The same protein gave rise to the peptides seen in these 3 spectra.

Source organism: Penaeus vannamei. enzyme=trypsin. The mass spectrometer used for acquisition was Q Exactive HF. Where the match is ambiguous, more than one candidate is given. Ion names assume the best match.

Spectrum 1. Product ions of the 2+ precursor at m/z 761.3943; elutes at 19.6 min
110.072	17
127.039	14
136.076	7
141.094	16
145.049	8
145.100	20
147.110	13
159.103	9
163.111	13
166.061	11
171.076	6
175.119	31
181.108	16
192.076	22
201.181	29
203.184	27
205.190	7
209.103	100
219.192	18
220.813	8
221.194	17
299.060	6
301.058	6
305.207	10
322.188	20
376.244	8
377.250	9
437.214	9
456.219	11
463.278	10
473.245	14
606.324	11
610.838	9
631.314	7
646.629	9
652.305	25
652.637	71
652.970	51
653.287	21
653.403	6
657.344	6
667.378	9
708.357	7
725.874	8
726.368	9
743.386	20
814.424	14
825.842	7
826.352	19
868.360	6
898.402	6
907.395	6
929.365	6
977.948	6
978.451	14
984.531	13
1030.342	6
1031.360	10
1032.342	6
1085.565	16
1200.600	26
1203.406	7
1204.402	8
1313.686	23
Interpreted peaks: y1 at 175.119; y6 at 606.324; y7 at 743.386; y8 at 814.424; y10 at 984.531; y11 at 1085.565; y12 at 1200.600; y13 at 1313.686; y13++ at 657.344; y14++ at 725.874; b2 at 209.103; b3 at 322.188; b4 at 437.214; b7 at 708.357; a2 at 181.108; imm. H at 110.072
Peptide call: AHLDTGLAHTTTGAR (confident, 99%)

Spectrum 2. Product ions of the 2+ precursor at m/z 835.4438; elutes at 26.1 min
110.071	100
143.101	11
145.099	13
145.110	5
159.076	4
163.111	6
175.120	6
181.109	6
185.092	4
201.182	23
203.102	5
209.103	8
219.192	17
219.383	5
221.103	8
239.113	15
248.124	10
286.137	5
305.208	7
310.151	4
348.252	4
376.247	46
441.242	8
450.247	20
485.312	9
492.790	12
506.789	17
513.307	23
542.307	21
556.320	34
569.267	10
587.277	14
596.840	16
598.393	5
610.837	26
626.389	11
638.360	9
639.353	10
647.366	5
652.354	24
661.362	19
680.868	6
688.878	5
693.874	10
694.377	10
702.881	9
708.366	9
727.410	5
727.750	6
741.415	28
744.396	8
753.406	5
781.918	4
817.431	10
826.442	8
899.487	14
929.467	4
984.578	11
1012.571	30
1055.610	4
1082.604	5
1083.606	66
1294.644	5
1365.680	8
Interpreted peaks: y3 at 248.124; y6 at 587.277; y10 at 929.467; y13 at 1294.644; b1 at 376.247; b2 at 513.307; b3 at 626.389; b4 at 741.415; b6 at 899.487; b7 at 1012.571; b7++ at 506.789; b8 at 1083.606; b8++ at 542.307; b9++ at 610.837; b10++ at 661.362; y6-H2O at 569.267; b10-H2O++ at 652.354; b11-H2O++ at 702.881; b12-H2O++ at 753.406; b13-H2O++ at 781.918; a1 at 348.252; a2 at 485.312; a3 at 598.393; a7 at 984.578; a8 at 1055.610; parent-H2O++ at 826.442; int(TG) at 159.076; int(AH-CO) at 181.109; int(TT-H2O) at 185.092; int(TT) at 203.102; int(AH) at 209.103; int(HT-H2O) at 221.103; int(HT) at 239.113; int(AHT) at 310.151; imm. H at 110.071
Peptide call: [iTRAQ8plex]-AHLDTGLAHTTTGA (confident, 99%)

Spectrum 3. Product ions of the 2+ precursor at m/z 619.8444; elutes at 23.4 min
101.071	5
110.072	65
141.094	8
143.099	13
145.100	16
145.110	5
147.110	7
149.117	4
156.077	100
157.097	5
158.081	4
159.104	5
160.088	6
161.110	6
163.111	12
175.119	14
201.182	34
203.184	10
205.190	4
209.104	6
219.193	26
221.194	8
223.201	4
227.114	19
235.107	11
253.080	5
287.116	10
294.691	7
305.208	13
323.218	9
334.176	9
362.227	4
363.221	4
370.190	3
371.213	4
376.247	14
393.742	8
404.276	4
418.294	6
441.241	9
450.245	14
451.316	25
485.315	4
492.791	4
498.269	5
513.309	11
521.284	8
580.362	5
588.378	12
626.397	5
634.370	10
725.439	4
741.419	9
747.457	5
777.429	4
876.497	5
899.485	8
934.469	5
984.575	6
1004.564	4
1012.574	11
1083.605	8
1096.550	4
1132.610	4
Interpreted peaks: y1 at 156.077; y2 at 227.114; y5 at 498.269; b1 at 376.247; b2 at 513.309; b3 at 626.397; b4 at 741.419; b4++ at 371.213; b6 at 899.485; b6++ at 450.245; b7 at 1012.574; b8 at 1083.605; y2-H2O at 209.104; b6-H2O++ at 441.241; a2 at 485.315; a7 at 984.575; imm. H at 110.072
Peptide call: [iTRAQ8plex]-AHLDTGLAH (confident, 99%)

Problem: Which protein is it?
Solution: Large ribosomal subunit protein uL18 (C7M84_023450, A0A3R7MQM8).

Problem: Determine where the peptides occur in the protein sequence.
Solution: AHLDTGLAH (144-152), AHLDTGLAHTTTGA (144-157), AHLDTGLAHTTTGAR (144-158).

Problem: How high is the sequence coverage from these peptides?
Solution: Together they cover 15 out of 303 residues (5%).